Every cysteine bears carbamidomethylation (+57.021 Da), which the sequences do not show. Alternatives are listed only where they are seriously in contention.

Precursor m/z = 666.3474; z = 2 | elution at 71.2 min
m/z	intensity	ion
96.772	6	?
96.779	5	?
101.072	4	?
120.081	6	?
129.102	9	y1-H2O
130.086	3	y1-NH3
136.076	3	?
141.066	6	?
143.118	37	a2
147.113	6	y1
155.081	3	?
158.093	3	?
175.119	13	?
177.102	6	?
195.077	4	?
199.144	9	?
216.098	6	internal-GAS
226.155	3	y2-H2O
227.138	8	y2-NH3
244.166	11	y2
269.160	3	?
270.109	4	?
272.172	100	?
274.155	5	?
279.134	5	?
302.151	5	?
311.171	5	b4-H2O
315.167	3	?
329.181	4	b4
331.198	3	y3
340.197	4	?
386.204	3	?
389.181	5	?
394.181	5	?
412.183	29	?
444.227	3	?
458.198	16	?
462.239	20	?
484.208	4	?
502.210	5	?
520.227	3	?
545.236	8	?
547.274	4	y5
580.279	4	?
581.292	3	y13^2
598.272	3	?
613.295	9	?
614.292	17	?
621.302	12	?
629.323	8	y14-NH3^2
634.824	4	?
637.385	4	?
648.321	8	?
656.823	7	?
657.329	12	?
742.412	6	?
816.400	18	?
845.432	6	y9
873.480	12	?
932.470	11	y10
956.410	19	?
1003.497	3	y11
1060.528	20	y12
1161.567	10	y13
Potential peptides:
1. GLTGASGGAITDSPK (0.99)
PTMs: none
Formula: C55H94N16O22
Theoretical neutral mass: 1330.6729 Da
Matched intensity: 27%
Bond coverage: 9 of 14
Neutral mass: 1330.680 Da
Termini: one end was not made by the enzyme
Residues whose order the peaks leave open: G1-L2, G7-I10, T11-D12

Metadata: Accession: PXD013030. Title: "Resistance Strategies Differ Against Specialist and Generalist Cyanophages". Sample conditions: organism: Synechococcus; treatment: cyanophage infection. Protein digestion was performed with trypsin. These are HCD spectra acquired on Q Exactive.